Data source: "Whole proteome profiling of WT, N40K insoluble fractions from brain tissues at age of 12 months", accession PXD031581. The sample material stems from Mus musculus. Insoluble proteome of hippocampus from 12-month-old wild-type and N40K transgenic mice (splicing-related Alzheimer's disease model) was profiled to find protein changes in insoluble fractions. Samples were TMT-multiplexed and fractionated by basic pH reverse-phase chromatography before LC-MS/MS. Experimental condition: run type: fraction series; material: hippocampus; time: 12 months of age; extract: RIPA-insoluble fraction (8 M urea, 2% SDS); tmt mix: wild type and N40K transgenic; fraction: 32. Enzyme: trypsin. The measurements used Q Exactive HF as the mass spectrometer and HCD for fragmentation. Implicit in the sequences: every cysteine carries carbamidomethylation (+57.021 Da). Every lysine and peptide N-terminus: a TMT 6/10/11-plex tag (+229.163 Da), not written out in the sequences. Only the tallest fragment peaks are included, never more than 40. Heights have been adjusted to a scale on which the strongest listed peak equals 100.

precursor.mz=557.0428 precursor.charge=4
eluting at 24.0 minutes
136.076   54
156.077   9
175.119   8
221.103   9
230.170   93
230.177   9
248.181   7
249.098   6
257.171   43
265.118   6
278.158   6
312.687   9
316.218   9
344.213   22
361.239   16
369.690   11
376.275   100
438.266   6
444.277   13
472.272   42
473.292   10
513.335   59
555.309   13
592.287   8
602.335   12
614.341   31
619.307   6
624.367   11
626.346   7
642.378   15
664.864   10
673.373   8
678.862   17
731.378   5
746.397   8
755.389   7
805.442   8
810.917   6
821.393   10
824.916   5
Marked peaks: 376.275 y1 | 230.170 intact tag | 513.335 y2 | 136.076 imm Y | 257.171 y2²⁺ | 472.272 b2 | 344.213 b1 | 642.378 y3 | 555.309 b3-CH4SO | 444.277 a2 | 602.335 int EKD | 624.367 y3-H2O | 473.292 int KD | 312.687 y3-H2O²⁺ | 316.218 a1 | 673.373 int AEKD | 805.442 y4 | 626.346 b4-CH4SO | 755.389 b5-CH4SO | 619.307 b3 | 731.378 int EKDE
Plausible peptides:
#1 NQM(ox)AEKDEYEHK [99%]
Modified residues: oxidation on M3
Precursor mass error: +0.8 ppm
Share of listed intensity explained: 75%
Cleavages seen: 7 of 11
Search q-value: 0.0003
Residues whose order the peaks leave open: A4-E8